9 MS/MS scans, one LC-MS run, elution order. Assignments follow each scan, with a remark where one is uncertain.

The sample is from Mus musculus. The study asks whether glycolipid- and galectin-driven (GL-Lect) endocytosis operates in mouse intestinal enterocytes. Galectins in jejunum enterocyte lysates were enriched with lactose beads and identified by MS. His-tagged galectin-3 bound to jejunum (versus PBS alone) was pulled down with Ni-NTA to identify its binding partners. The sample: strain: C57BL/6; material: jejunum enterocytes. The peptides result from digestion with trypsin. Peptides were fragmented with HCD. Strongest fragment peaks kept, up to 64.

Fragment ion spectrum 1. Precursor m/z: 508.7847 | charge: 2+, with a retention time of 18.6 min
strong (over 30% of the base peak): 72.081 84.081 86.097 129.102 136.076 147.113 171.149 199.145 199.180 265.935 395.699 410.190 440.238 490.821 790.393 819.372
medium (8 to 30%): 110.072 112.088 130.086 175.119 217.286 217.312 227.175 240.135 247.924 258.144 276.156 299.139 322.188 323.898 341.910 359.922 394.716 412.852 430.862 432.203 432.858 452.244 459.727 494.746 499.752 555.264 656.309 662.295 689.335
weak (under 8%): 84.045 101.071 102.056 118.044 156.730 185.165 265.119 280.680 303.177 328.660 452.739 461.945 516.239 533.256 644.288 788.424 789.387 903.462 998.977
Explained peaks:
147.113	y1+ +K
276.156	y2+ +E
533.256	y4+ +QE
662.295	y5+ +E
790.393	y6+ +K
395.699	y6++
452.244	y7++ +L
227.175	b2+ +LL
129.102	y1-H2O+
130.086	y1-NH3+
258.144	y2-H2O+
644.288	y5-H2O+
199.180	a2+
84.045	E-H2O immonium
84.081	K-NH3 immonium
86.097	L/I immonium
101.071	Q immonium
102.056	E immonium
First choice: LLKEQEEK
Conf.: 0.95
Close rivals: nothing close
Modifications: none; Molecular formula: C44H77N11O16; Theoretical neutral mass: 1015.5550 Da; Measured neutral mass: 1015.555 Da; Residues the ladder does not order: Q5-E6
Apparently also in the isolation window: VVYTDHQR [z=2] - y1+ 175.119, b2+ 199.145, y2+ 303.177, y3+ 440.238, y4+ 555.264, y5+ 656.309, y6+ 819.372

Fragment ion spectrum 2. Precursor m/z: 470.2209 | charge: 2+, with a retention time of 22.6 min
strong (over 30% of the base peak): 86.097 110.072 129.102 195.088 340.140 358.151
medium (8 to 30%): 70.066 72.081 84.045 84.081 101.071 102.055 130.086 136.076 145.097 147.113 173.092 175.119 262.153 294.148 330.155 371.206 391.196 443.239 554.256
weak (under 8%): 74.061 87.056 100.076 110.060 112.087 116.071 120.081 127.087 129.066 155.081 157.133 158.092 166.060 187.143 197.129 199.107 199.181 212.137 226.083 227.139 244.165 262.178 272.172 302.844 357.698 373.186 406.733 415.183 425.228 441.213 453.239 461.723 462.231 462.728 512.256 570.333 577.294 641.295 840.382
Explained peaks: none made
First choice: no peptide assigned
Measured neutral mass: 938.427 Da

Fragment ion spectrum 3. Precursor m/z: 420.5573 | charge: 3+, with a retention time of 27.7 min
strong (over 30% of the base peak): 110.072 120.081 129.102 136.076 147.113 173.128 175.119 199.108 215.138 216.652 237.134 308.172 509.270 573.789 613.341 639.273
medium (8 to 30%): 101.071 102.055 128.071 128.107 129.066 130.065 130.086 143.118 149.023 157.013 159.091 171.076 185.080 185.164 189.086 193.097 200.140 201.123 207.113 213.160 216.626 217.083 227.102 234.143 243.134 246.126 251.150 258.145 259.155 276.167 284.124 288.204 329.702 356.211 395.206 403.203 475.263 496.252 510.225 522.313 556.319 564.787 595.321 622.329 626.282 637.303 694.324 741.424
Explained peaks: none made
First choice: unassigned
Measured neutral mass: 1258.650 Da

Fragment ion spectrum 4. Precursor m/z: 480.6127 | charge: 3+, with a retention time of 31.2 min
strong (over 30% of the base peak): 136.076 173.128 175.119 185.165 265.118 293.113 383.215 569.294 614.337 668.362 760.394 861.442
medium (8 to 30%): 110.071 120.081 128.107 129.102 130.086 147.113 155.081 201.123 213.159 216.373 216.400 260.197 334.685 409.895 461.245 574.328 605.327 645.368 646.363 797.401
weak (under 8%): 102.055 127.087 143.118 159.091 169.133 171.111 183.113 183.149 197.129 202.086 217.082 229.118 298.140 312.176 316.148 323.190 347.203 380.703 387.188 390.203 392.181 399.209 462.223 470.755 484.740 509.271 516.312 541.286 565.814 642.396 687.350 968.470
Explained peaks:
147.113	y1+ +K
260.197	y2+ +L
509.271	y8++
565.814	y9++ +L
614.337	y10++ +P
409.895	y10+++
213.159	b2+ +VI
129.102	y1-H2O+
130.086	y1-NH3+
605.327	y10-H2O++
185.165	a2+
102.055	E immonium
First choice: VIPLDRDNKELK
Conf.: 0.85
Close rivals: nothing close
Modifications: none; Molecular formula: C63H110N18O20; Theoretical neutral mass: 1438.8144 Da; Measured neutral mass: 1438.816 Da; Residues the ladder does not order: V1-I2, D5-E10
Apparently also in the isolation window: VTDALNATR [z=2] - y1+ 175.119, b2+ 201.123, b3+ 316.148, y3+ 347.203, b4+ 387.188, y4+ 461.245, y5+ 574.328, y6+ 645.368, y7+ 760.394, y8+ 861.442

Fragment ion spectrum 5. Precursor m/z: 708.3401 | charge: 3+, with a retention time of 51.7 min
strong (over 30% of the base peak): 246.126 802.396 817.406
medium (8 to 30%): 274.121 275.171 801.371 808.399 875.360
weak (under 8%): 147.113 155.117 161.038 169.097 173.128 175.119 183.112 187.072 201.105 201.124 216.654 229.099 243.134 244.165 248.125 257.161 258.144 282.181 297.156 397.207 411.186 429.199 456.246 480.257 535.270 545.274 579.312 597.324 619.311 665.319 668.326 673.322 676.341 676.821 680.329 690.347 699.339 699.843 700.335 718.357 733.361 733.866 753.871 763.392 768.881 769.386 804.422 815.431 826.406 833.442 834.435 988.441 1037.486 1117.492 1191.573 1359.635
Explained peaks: none made
First choice: unassigned
Measured neutral mass: 2121.998 Da

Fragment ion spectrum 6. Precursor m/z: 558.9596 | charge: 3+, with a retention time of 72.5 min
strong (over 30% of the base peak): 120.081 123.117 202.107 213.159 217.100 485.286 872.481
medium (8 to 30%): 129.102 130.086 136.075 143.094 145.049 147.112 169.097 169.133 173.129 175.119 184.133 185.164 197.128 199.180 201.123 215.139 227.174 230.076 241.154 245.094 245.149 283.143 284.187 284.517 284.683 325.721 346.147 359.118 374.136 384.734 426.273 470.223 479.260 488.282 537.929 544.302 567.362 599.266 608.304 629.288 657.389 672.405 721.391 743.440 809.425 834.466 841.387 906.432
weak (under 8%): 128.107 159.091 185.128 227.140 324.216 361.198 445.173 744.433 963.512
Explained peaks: none made
First choice: none found
Measured neutral mass: 1673.857 Da

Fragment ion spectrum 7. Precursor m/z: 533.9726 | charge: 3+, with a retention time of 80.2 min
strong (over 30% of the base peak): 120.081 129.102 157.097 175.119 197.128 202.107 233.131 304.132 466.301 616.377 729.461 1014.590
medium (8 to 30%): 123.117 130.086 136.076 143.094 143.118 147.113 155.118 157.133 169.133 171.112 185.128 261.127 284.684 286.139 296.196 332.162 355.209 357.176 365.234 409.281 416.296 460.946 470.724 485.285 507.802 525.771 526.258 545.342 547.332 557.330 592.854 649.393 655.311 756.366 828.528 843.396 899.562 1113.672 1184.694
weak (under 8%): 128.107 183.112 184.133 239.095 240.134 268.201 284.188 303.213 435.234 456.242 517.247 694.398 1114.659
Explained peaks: none made
First choice: unidentified
Measured neutral mass: 1598.896 Da

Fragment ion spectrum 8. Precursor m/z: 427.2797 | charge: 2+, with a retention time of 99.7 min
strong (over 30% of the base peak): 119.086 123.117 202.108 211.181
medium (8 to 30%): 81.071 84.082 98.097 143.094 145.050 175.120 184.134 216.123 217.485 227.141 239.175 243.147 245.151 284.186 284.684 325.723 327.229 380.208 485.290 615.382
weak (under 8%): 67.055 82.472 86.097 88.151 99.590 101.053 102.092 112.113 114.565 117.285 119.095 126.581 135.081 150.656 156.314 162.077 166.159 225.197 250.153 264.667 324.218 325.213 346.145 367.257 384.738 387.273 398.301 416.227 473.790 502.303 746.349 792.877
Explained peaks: none made
First choice: none found
Measured neutral mass: 852.545 Da

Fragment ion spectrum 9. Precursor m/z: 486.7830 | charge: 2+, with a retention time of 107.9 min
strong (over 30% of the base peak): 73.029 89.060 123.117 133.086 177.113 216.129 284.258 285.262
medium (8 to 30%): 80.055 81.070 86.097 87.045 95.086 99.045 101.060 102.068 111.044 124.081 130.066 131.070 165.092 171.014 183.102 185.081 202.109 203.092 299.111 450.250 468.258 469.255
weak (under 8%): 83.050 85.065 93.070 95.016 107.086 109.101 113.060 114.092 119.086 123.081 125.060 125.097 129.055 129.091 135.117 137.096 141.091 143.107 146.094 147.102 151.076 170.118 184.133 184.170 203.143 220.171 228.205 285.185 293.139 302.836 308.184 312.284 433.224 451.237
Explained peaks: none made
First choice: no peptide assigned
Measured neutral mass: 971.551 Da